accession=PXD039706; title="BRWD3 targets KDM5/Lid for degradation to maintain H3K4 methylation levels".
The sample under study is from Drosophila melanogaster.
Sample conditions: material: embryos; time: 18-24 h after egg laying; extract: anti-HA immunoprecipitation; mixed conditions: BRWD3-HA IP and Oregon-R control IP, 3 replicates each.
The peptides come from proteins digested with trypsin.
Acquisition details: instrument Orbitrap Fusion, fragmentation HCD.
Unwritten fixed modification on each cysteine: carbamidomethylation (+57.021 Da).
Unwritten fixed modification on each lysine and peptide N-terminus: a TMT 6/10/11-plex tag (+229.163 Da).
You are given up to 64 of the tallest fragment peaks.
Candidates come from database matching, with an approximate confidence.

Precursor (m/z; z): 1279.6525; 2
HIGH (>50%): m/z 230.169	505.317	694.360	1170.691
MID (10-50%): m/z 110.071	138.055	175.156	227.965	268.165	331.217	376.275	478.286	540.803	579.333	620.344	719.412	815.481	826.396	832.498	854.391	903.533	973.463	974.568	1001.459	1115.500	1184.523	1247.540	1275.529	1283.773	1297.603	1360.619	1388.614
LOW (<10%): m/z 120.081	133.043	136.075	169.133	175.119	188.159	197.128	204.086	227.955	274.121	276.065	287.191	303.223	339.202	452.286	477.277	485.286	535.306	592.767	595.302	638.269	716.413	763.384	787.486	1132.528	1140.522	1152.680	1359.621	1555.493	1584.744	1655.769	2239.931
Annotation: [(376.275, "y1 +K"), (505.317, "y2 +E"), (620.344, "y3 +D"), (719.412, "y4 +V"), (832.498, "y5 +I"), (903.533, "y6 +A"), (974.568, "y7 +A"), (1170.691, "y9 +PV"), (1283.773, "y10 +L"), (331.217, "b1 +T"), (478.286, "b2 +F"), (579.333, "b3 +T"), (694.360, "b4 +D"), (854.391, "b5 +C"), (1001.459, "b6 +F"), (1115.500, "b7 +N"), (1275.529, "b8 +C"), (1388.614, "b9 +L"), (1584.744, "b11 +PV"), (1655.769, "b12 +A"), (1152.680, "y9-H2O"), (303.223, "a1"), (826.396, "a5"), (973.463, "a6"), (1247.540, "a8"), (1360.619, "a9"), (169.133, "int(PV-CO)"), (197.128, "int(PV)"), (268.165, "int(PVA)"), (274.121, "int(CL)"), (276.065, "int(DC)"), (339.202, "int(PVAA)"), (452.286, "int(PVAAI)"), (120.081, "F immonium"), (133.043, "C(cam) immonium"), (230.169, "tag ion")]
Assignment: TFTDCFNCLPVAAIVDEK (prob. 0.99)
Modified residues: only the fixed ones
Elemental formula: C108[13C]8H182N24[15N]2O34S2
Calculated mass: 2557.2962 Da
Intensity explained: 78%
Backbone bonds with an ion: 16 of 17
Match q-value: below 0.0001